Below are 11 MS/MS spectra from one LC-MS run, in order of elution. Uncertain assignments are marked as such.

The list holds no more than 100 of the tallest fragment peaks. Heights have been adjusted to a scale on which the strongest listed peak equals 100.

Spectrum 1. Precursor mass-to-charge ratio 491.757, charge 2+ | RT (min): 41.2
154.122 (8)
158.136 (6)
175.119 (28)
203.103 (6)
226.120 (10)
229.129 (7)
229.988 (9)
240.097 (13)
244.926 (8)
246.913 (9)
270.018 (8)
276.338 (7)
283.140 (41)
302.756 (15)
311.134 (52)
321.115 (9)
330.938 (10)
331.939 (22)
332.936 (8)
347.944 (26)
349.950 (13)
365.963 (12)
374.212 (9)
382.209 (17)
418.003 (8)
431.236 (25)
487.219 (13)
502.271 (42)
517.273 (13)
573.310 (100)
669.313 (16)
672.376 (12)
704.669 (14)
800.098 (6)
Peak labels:
175.119 → y1
374.212 → y4
431.236 → y5
502.271 → y6
573.310 → y7
672.376 → y8
240.097 → b3
311.134 → b4
229.129 → y2-NH3
283.140 → a4
Ranked matches:
#1 [-17.0265]-QGAAVAAGGAAR - secure
Bond coverage: 7 of 11; Order taken from the database: Q1-A3, G9-A11

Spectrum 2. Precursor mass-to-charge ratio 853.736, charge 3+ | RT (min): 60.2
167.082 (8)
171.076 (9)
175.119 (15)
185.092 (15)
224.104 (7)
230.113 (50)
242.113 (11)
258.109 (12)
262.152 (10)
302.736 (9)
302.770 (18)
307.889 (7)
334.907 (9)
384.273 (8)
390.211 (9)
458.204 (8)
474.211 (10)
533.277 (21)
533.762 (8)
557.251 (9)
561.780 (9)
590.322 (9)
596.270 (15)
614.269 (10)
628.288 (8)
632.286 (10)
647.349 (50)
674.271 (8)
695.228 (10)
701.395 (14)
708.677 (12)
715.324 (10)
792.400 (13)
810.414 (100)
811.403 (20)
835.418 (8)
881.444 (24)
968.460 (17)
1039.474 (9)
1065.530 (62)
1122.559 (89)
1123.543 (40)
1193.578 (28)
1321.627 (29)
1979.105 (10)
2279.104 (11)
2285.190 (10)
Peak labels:
175.119 → y1
262.152 → y2
390.211 → y3
590.322 → y5
647.349 → y6
810.414 → y7
881.444 → y8
1065.530 → y10
533.277 → y10(2+)
1122.559 → y11
561.780 → y11(2+)
1193.578 → y12
1321.627 → y14
792.400 → y7-H2O
171.076 → b2-H2O
258.109 → b3-H2O
632.286 → b7-H2O
167.082 → internal PS-H2O
185.092 → internal PS
224.104 → internal GPS-H2O
242.113 → internal GPS
Ranked matches:
#1 STSATTTTTSGNGAGAAGPSAYGTVQSR - probable
Bond coverage: 11 of 27; Order taken from the database: S1-A14, G15-A16, P19-S20, T24-V25

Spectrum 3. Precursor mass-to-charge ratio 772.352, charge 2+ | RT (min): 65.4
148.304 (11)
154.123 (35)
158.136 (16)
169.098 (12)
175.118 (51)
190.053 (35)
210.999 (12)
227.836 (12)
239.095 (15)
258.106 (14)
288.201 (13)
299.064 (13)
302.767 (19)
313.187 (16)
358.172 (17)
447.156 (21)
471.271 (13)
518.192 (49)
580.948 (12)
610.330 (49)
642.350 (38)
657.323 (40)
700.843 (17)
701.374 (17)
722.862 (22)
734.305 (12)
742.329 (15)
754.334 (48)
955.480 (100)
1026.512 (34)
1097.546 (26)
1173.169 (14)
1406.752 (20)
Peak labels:
175.118 → y1
288.201 → y2
642.350 → y5
955.480 → y8
1026.512 → y9
1097.546 → y10
190.053 → b1
447.156 → b3
518.192 → b4
169.098 → internal AP
258.106 → internal EQ
Ranked matches:
#1 [+42.0106]-M[+15.9949]EQAAPSEPQEIR - probable
Bond coverage: 7 of 12; Order taken from the database: E2-Q3, P6-E8, P9-E11

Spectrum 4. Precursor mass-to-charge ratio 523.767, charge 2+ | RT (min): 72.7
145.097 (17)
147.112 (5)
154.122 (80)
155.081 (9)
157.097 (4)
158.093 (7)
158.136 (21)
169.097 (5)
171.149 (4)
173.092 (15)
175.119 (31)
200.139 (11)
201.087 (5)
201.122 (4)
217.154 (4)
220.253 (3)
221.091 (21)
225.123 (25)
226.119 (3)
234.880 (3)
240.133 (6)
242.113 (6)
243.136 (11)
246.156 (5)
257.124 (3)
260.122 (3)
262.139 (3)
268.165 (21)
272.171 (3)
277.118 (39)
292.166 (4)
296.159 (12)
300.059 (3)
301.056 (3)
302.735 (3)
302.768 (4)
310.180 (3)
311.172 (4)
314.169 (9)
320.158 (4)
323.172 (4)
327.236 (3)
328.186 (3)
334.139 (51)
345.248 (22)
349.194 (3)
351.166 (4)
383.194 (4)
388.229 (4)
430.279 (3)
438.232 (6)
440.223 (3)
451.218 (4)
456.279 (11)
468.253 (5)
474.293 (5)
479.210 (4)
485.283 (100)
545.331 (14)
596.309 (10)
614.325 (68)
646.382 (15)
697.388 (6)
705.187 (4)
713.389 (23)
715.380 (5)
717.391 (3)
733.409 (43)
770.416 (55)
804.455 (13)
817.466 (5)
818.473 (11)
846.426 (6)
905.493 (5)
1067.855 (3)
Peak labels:
175.119 → y1
246.156 → y2
388.229 → y4
485.283 → y5
614.325 → y6
713.389 → y7
770.416 → y8
277.118 → b2
334.139 → b3
158.093 → y1-NH3
468.253 → y5-NH3
596.309 → y6-H2O
157.097 → internal GV
169.097 → internal PA
221.091 → internal YG
240.133 → internal PAA
311.172 → internal PAAA
320.158 → internal YGV
383.194 → internal GVEP
Ranked matches:
#1 [+42.0106]-AYGVEPAAAR - secure
Bond coverage: 7 of 9; Order taken from the database: A1-Y2

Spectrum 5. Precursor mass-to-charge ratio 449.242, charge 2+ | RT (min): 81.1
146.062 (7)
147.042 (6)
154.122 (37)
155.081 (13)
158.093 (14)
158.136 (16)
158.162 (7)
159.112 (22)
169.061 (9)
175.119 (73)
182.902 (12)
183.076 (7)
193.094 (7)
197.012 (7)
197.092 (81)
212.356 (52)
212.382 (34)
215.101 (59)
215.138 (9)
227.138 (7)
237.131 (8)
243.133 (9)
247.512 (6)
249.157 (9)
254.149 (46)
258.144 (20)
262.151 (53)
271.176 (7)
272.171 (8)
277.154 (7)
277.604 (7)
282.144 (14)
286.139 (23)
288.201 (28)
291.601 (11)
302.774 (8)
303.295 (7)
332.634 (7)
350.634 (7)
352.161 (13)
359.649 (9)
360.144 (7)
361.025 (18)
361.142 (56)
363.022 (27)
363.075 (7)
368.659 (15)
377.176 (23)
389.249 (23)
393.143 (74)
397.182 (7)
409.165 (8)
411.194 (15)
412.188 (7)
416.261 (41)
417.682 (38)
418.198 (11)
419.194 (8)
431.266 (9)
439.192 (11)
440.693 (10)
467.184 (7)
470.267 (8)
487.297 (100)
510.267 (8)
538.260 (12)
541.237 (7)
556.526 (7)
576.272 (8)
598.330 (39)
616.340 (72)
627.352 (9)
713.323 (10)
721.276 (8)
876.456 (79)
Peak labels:
175.119 → y1
288.201 → y2
416.261 → y3
487.297 → y4
616.340 → y5
183.076 → b2
282.144 → b3
158.093 → y1-NH3
271.176 → y2-NH3
470.267 → y4-NH3
598.330 → y5-H2O
155.081 → a2
254.149 → a3
Ranked matches:
#1 [-17.0265]-QAVEAQLR - probable
Bond coverage: 6 of 7; Order taken from the database: Q1-A2

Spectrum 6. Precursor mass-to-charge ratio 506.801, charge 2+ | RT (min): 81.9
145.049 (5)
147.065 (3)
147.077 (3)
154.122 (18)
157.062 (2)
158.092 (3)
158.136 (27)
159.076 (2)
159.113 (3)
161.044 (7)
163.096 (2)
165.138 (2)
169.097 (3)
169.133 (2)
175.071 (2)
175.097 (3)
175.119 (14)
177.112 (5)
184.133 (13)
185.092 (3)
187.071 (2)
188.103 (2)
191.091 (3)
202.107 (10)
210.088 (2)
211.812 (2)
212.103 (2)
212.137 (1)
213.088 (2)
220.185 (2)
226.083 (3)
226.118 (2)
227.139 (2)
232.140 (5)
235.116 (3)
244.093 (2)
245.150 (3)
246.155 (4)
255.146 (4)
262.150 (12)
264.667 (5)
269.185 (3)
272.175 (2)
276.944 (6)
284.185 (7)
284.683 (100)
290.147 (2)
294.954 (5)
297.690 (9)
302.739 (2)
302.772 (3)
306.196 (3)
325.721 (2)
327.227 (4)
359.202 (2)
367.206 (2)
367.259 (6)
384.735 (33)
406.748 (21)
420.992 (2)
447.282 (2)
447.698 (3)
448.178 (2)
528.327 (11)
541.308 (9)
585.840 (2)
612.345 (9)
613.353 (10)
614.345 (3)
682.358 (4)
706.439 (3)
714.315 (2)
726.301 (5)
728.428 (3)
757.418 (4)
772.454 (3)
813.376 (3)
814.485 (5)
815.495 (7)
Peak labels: none
Ranked matches: unknown

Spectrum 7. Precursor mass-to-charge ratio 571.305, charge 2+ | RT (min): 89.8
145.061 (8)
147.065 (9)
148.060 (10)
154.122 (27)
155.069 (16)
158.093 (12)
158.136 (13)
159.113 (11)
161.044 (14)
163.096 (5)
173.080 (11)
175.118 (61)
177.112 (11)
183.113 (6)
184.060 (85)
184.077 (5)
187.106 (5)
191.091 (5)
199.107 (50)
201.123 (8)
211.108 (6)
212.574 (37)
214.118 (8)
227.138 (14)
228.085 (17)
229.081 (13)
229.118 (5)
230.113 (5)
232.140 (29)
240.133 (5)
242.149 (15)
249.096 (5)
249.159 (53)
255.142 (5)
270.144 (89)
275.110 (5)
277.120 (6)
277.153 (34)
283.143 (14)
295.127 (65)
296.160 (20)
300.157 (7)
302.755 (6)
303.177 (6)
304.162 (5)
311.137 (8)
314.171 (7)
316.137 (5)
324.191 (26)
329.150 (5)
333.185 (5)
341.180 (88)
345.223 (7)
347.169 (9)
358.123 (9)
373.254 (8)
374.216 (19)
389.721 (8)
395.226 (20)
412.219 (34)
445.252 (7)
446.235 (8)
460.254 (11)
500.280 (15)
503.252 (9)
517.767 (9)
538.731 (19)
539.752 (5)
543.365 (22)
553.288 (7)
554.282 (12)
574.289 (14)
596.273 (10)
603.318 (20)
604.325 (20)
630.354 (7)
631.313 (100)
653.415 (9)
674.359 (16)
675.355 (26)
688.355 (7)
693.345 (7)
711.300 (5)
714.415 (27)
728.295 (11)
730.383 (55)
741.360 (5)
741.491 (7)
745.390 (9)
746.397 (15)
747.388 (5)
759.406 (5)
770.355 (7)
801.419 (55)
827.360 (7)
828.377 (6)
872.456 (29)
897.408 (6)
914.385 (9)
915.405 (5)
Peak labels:
175.118 → y1
730.383 → y8
801.419 → y9
872.456 → y10
199.107 → b2
270.144 → b3
341.180 → b4
412.219 → b5
158.093 → y1-NH3
242.149 → a3
214.118 → internal AAA
240.133 → internal PAA
Ranked matches:
#1 TPAAAAAEAAAAR - uncertain

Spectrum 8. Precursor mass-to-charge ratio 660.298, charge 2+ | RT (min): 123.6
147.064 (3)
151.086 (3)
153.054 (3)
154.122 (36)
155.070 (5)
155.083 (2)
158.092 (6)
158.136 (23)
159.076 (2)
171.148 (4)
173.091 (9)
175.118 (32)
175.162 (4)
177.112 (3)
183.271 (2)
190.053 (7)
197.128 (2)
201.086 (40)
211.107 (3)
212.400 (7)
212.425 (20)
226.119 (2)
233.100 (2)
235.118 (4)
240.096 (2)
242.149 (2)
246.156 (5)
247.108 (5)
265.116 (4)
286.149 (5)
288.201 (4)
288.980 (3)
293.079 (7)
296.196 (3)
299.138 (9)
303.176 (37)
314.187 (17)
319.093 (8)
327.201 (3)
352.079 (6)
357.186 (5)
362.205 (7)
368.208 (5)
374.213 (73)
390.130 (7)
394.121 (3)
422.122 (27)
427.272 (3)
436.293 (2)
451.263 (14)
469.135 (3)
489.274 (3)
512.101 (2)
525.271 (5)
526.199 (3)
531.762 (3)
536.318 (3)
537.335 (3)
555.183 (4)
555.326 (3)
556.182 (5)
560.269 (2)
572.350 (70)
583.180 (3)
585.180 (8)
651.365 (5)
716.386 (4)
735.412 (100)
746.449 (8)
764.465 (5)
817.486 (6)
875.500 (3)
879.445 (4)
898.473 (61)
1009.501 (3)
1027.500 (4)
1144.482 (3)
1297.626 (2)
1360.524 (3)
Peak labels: none
Ranked matches: no peptide assigned

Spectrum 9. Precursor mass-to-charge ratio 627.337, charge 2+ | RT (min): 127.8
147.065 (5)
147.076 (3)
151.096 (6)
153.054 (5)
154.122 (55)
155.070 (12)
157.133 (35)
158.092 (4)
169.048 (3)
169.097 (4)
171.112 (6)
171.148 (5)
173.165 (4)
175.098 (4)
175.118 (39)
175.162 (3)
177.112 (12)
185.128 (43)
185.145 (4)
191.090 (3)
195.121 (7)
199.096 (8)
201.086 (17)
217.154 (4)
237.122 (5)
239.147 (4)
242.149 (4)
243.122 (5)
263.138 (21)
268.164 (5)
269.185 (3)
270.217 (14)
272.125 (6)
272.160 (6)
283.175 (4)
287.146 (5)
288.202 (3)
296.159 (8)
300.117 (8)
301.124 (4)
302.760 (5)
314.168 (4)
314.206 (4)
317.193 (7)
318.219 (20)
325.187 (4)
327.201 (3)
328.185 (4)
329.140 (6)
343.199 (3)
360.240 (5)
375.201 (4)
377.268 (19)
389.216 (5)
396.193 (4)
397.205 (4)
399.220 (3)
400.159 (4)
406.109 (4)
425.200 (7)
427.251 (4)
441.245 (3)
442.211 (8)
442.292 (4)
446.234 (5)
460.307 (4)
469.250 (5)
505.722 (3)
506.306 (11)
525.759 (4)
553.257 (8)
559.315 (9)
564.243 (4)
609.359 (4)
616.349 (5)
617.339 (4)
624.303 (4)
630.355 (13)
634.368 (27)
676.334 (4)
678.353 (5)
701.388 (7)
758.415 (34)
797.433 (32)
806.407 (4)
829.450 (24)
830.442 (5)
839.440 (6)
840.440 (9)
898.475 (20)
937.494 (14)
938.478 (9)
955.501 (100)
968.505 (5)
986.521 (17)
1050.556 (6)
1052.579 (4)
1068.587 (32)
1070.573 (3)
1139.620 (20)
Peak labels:
175.118 → y1
317.193 → y3
446.234 → y4
559.315 → y5
630.355 → y6
701.388 → y7
758.415 → y8
829.450 → y9
296.159 → b3
425.200 → b4
553.257 → b6
624.303 → b7
158.092 → y1-NH3
268.164 → a3
397.205 → a4
Ranked matches:
#1 [-17.0265]-QLAEAGAALEAAR - probable
Bond coverage: 9 of 12; Order taken from the database: Q1-A3

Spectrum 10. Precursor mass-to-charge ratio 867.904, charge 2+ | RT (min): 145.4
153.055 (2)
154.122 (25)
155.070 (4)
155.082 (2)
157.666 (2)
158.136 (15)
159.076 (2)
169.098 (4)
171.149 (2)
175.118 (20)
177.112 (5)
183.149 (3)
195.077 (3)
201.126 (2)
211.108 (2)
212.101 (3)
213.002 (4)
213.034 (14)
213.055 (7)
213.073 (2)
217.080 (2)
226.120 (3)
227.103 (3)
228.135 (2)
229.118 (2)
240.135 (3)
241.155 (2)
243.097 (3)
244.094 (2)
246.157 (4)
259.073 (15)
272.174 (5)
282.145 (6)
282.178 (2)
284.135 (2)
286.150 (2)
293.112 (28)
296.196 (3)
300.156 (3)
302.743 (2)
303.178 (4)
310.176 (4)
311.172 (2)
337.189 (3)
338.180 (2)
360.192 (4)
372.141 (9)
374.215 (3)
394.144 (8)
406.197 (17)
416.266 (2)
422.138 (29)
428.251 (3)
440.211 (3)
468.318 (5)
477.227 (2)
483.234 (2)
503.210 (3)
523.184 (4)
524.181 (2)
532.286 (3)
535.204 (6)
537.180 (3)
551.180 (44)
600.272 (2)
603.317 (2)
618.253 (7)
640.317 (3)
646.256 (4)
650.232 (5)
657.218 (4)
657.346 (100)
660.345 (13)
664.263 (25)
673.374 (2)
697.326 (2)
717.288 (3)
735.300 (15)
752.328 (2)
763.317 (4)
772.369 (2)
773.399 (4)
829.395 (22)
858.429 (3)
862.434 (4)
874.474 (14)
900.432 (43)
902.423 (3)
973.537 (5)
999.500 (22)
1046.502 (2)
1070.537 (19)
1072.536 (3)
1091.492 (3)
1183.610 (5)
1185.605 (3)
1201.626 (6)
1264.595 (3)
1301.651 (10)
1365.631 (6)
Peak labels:
175.118 → y1
303.178 → y2
374.215 → y3
657.346 → y5
772.369 → y6
829.395 → y7
900.432 → y8
999.500 → y9
1070.537 → y10
286.150 → y2-NH3
640.317 → y5-NH3
406.197 → y7-H2O(2+)
228.135 → internal VAG
244.094 → internal AGD
483.234 → internal PWAQ
Ranked matches:
#1 QMYELAVAGDPWAQR - probable
Bond coverage: 9 of 14; Order taken from the database: Q1-L5, P11-W12

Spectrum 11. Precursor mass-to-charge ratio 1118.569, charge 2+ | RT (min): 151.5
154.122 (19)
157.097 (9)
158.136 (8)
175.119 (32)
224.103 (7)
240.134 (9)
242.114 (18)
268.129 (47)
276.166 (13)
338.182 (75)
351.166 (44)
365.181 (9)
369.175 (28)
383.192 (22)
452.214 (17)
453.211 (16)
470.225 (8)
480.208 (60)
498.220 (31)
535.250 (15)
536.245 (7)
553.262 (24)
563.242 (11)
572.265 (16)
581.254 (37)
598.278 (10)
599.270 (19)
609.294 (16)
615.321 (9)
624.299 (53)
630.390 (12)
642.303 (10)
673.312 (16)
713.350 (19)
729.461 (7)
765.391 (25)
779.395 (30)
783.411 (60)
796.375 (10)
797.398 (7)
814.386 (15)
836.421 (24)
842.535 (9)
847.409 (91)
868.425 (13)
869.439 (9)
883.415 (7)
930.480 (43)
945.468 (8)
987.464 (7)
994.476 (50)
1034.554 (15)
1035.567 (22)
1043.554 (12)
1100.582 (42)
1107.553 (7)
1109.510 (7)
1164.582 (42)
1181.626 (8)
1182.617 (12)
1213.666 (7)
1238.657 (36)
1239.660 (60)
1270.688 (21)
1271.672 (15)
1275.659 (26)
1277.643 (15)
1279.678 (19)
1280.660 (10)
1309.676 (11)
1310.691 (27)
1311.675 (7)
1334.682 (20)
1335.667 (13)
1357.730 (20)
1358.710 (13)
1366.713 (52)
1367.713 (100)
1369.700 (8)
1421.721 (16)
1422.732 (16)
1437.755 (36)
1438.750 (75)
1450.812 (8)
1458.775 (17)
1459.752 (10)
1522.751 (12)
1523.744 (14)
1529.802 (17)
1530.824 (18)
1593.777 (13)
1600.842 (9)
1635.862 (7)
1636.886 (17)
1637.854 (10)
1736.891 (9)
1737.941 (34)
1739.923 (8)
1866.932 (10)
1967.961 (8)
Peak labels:
175.119 → y1
847.409 → y8
994.476 → y9
1107.553 → y10
1164.582 → y11
1277.643 → y12
1334.682 → y13
1421.721 → y14
1522.751 → y15
1593.777 → y16
797.398 → y16(2+)
572.265 → b7
615.321 → y6-CH4SO
783.411 → y8-CH4SO
930.480 → y9-CH4SO
1043.554 → y10-CH4SO
1100.582 → y11-CH4SO
1213.666 → y12-CH4SO
1270.688 → y13-CH4SO
1529.802 → y16-CH4SO
1600.842 → y17-CH4SO
453.211 → b6-H2O
1422.732 → y14 iso1
1523.744 → y15 iso1
Ranked matches:
#1 AAGPSSTAATSGLGLFPAGM[+15.9949]QTAR - probable
Bond coverage: 11 of 23; Order taken from the database: A1-T7, P17-A23

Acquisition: Derived from Chlamydomonas reinhardtii. The study maps in vivo protease substrates of the two metacaspases (type I and type II) of the green alga Chlamydomonas reinhardtii under standard conditions and salt stress. Wild type and each metacaspase mutant were differentially labelled at protein N-termini, mixed 1:1, and N-terminal peptides enriched, giving four mixed samples (two mutants by two conditions). Conditions of this sample: material: cells; extract: N-terminal peptides enriched by strong cation exchange; mix: wild type (light label) and metacaspase mutant (heavy label). The digesting enzyme was trypsin. Mass spectrometer Q Exactive HF, fragmentation HCD.